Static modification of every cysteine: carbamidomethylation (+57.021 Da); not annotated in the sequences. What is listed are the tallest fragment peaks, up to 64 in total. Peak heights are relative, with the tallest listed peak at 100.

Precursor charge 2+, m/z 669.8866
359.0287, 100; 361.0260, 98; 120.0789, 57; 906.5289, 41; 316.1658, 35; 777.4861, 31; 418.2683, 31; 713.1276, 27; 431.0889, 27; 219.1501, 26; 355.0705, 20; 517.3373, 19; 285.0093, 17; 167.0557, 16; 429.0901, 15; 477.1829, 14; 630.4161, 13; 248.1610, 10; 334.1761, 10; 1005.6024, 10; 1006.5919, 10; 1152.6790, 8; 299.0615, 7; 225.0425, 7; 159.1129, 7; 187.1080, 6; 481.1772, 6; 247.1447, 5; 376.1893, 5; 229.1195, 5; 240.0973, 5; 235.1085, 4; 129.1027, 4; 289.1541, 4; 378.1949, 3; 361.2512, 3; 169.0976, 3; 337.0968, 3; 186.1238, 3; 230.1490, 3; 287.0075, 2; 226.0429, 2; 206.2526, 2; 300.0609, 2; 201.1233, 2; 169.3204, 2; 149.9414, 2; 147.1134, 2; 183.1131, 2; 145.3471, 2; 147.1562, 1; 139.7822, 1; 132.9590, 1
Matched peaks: 147.1134 -> y1 +K, 248.1610 -> y2 +T, 361.2512 -> y3 +I, 418.2683 -> y4 +G, 517.3373 -> y5 +V, 630.4161 -> y6 +L, 777.4861 -> y7 +F, 906.5289 -> y8 +E, 1005.6024 -> y9 +V, 1152.6790 -> y10 +F, 187.1080 -> b2 +VS, 334.1761 -> b3 +F, 129.1027 -> y1-H2O, 230.1490 -> y2-H2O, 169.0976 -> b2-H2O, 316.1658 -> b3-H2O, 159.1129 -> a2, 376.1893 -> internal FVE, 120.0789 -> immonium F
Matches: {"VSFVEFLVGITK": "near certain, 99%"}
PTMs: none
Formula: C65H103N13O17
Calculated mass: 1337.7595 Da
Mass error: -0.6 ppm
Backbone bonds with an ion: 10 of 11
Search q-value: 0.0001
Protein match: Calcineurin subunit B (PF3D7_1451700, Q8IKV9)
Species: Plasmodium falciparum
Neutral mass: 1337.759 Da

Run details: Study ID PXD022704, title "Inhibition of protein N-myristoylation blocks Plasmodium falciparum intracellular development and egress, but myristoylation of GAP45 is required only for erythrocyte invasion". In terms of species, the sample is from Plasmodium falciparum 3D7. The sample: strain: 3D7; material: schizont-stage parasites (saponin-lysed infected erythrocytes); treatment: vehicle (DMSO); time: 11 hours labelling, 34 to 45 hours post-invasion; medium: RPMI 1640 with Albumax II; extract: YnMyr-labelled proteins, neutravidin enriched. The peptides come from proteins digested with trypsin. These spectra were measured on Q Exactive.